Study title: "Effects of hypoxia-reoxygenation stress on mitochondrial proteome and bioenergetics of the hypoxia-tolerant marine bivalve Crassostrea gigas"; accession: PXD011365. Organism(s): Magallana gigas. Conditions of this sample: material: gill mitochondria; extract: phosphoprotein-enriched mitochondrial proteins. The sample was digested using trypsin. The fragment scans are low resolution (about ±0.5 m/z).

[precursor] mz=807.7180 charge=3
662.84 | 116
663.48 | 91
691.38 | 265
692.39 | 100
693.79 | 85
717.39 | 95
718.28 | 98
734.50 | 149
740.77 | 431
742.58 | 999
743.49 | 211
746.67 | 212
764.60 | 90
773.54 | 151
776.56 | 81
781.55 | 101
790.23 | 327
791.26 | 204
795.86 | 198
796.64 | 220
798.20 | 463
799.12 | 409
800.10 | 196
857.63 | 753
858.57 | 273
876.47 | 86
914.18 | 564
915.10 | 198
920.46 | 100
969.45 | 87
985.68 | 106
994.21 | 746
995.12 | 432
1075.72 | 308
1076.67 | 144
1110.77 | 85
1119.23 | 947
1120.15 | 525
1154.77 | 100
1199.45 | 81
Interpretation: LASYC(cam)LTEPNHGSDAANLSTTAK
Chance of being right: 0.90
Other possibilities: nothing close
Modified residues: carbamidomethylation on C5; Chemical formula: C101H161N29O38S; Precursor mass error: +1.8 ppm; Backbone bonds with an ion: 10 of 22
Annotated peaks: 693.79 y14++, 717.39 y7-NH3 or y20+++, 734.50 y7, 742.58 y15++, 746.67 y21+++, 773.54 b14++, 857.63 y17++, 876.47 y9, 914.18 y18++, 920.46 b8-H2O, 994.21 y19++, 1075.72 y20++, 1119.23 y21++, 1154.77 y22++